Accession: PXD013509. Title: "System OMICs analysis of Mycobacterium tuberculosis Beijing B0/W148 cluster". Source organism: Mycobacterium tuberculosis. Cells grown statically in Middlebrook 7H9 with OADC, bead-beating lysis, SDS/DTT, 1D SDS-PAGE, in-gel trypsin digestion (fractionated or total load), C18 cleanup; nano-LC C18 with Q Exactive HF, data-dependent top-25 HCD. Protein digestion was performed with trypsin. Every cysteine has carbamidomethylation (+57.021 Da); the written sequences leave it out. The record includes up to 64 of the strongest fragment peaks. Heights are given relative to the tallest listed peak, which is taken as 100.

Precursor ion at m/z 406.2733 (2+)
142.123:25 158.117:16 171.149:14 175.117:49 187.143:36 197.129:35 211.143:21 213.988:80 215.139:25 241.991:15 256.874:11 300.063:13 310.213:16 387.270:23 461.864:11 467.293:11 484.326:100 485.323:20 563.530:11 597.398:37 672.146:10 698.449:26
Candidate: LTLPLVR - 99%
Monoisotopic mass: 810.5327 Da
Species: Mycobacterium tuberculosis
Neutral mass: 810.532 Da
Order not fixed by the main ion series: L5-V6
Identified fragments: y1 175.117 | a2 187.143 | b2-H2O 197.129 | internal LP 211.143 | b2 215.139 | b3-H2O 310.213 | y3 387.270 | y4-NH3 467.293 | y4 484.326 | y5 597.398 | y6 698.449